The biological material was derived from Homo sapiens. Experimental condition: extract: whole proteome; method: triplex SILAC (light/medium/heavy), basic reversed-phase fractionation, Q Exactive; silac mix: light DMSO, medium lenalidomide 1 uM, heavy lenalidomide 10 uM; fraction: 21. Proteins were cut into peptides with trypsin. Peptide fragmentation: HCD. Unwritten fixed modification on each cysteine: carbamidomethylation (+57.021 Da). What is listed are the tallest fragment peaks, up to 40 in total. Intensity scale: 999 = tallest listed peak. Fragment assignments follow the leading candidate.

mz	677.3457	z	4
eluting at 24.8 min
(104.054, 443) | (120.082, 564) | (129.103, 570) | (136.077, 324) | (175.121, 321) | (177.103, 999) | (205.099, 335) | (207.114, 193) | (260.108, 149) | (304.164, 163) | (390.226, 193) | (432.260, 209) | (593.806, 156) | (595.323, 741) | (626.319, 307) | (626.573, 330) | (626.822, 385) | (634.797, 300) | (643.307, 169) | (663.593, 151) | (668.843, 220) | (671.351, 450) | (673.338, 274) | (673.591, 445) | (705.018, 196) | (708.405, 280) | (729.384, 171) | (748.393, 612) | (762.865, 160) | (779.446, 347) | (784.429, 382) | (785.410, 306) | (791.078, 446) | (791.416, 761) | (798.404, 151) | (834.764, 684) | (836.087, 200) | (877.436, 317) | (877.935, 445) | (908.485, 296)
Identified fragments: 175.12 = y1 +R, 304.16 = y2 +E, 432.26 = y3 +K, 595.32 = y4 +Y, 708.41 = y5 +I, 779.45 = y6 +A, 390.23 = y6(2+), 908.49 = y7 +E, 729.38 = y17(3+), 748.39 = y18(3+) +G, 791.08 = y19(3+) +Q, 834.76 = y20(3+) +M, 626.32 = y20(4+), 205.10 = b2 +GF, 643.31 = b16(3+), 762.87 = b13-NH3(2+), 177.10 = a2, 260.11 = internal-MQ, 104.05 = Imm-M, 120.08 = Imm-F, 136.08 = Imm-Y, 626.57 = y20(4+) 13C, 626.82 = y20(4+) 13C2, 791.42 = y19(3+) 13C
Rank 1: GFMQGHVNRQEKEEKEAIYKER
Certainty: firm
Other contenders: -
Mods: none | Calculated mass: 2705.3344 Da | Error: +7.1 ppm | Explained intensity: 66% | Bonds covered: 11 of 21 | From protein: ATP-dependent DNA/RNA helicase DHX36 (DHX36, Q9H2U1) | Protein positions: 421-442 | Protein's organism: Homo sapiens | Precursor neutral mass: 2705.354 Da